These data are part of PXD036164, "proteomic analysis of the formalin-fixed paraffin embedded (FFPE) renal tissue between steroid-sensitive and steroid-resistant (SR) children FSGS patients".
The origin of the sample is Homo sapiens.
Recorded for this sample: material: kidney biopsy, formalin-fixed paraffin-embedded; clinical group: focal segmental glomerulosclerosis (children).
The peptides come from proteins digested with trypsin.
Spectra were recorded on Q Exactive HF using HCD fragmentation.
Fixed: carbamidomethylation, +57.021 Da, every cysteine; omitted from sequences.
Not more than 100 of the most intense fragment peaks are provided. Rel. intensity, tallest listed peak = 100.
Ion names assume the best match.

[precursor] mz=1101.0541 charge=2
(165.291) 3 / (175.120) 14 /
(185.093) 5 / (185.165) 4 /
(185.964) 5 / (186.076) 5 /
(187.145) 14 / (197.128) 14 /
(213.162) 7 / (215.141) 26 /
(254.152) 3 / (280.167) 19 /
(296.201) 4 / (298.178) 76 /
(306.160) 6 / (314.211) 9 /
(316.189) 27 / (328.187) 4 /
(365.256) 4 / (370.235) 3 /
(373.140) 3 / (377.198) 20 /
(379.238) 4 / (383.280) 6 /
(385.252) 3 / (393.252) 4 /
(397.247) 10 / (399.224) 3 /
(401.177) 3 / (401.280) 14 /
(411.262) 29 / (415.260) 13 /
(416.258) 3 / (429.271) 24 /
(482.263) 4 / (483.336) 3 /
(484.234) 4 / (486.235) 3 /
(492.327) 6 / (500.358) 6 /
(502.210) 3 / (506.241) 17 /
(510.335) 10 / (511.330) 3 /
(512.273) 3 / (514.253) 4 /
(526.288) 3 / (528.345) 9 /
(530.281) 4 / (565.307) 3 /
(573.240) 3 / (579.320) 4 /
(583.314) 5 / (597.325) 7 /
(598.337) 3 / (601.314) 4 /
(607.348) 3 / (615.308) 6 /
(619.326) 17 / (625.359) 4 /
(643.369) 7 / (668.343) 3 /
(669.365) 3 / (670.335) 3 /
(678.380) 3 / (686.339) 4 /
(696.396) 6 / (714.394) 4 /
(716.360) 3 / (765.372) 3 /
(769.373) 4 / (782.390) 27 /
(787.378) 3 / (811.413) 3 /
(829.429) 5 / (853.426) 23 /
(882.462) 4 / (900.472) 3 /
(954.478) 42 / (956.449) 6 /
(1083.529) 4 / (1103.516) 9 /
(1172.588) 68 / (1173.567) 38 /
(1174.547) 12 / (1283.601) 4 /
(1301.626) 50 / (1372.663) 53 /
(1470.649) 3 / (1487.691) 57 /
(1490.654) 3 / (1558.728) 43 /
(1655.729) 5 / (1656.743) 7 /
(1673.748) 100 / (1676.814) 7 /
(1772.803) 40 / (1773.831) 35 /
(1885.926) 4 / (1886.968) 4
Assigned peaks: 175.120 y1 +R | 306.160 y2 +M | 377.198 y3 +A | 506.241 y4 +E | 619.326 y5 +L | 782.390 y6 +Y | 853.426 y7 +A | 954.478 y8 +T | 1172.588 y10 +AF | 1301.626 y11 +E | 1372.663 y12 +A | 1487.691 y13 +D | 1558.728 y14 +A | 1673.748 y15 +D | 1885.926 y17 +LV | 215.141 b2 +LT | 316.189 b3 +T | 429.271 b4 +L | 528.345 b5 +V | 643.369 b6 +D | 829.429 b8 +AD | 900.472 b9 +A | 601.314 y5-18 | 765.372 y6-17 | 1083.529 y9-18 | 1470.649 y13-17 | 1655.729 y15-18 | 1656.743 y15-17 | 197.128 b2-18 | 298.178 b3-18 | 411.262 b4-18 | 510.335 b5-18 | 625.359 b6-18 | 696.396 b7-18 | 882.462 b9-18 | 187.145 a2 | 401.280 a4 | 185.165 internal LV-28 | 213.162 internal LV | 314.211 internal TLV | 328.187 internal LVD | 373.140 internal DADA | 399.224 internal LVDA | 415.260 internal TTLV
Candidate peptides:
- LTTLVDADAEAFTAYLEAMR: 0.99
Modified residues: none | Molecular formula: C97H153N23O33S | Calculated monoisotopic mass: 2200.0722 Da | Intensity explained: 71% | Organism: Homo sapiens | Measured neutral mass: 2200.094 Da | Order not fixed by the main ion series: L1-T2, A11-F12